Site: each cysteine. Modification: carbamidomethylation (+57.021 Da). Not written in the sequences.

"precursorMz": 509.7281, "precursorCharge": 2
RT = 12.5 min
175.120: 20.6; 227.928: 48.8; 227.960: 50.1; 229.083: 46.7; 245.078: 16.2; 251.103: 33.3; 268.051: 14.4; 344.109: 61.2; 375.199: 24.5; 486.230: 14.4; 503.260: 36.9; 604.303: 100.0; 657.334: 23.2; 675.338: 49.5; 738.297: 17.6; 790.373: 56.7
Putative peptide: (ac)-GEDATQAER - secure
Molecular formula: C39H63N13O19 | Theoretical neutral mass: 1017.4363 Da | Error: +5.2 ppm | Intensity explained: 73% | Bond coverage: 6 of 8
Peak identities: {"y5": 604.30, "b3": 344.11, "y7": 790.37, "y6": 675.34, "b2": 229.08, "y4": 503.26, "y3": 375.20, "y6-H2O": 657.33, "y1": 175.12, "int. ED": 245.08, "y4-NH3": 486.23}

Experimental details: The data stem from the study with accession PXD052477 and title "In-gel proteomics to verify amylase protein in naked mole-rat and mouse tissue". Organisms in this study: Mus musculus and Heterocephalus glaber. Experimental condition: extract: in-gel tryptic digest. Proteolytic enzyme: trypsin. How were the spectra acquired? On Orbitrap Exploris 480, using HCD.